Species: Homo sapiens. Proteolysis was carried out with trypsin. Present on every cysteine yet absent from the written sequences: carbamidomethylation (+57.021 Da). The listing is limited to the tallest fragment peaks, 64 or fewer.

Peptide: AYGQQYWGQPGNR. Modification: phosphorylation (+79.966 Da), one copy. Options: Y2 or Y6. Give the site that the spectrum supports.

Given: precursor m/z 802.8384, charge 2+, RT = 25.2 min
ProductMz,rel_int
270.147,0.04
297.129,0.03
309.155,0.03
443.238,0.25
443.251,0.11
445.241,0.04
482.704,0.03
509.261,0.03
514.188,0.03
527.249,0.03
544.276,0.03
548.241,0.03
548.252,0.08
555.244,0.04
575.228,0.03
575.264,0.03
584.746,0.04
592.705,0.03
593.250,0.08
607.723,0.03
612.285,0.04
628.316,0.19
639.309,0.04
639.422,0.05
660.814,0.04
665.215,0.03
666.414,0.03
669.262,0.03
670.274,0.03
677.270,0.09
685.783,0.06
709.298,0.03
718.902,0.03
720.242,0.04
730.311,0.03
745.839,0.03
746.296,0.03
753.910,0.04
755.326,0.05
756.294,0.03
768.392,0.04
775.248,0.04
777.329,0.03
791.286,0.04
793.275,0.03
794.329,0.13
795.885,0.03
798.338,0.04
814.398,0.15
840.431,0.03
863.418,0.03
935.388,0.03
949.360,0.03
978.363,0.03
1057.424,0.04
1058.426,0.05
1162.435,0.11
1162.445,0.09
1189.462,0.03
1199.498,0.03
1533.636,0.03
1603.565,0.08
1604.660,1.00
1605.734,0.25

The peptide is AYGQQY(ph)WGQPGNR; the site is Y6. ion(s): y9²⁺ at 593.250, y11²⁺ at 685.783 and y8 at 1057.424 | fits: Y6 | does not fit: Y2.

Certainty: very high
What each peak is:
mz,ion
1604.660,p
443.238,y4
628.316,y6
814.398,y7
794.329,p-NH3²⁺
1162.435,b9
677.270,y11-NH3²⁺
593.250,y9²⁺
685.783,y11²⁺
791.286,b6
1057.424,y8
1533.636,y12
548.241,b5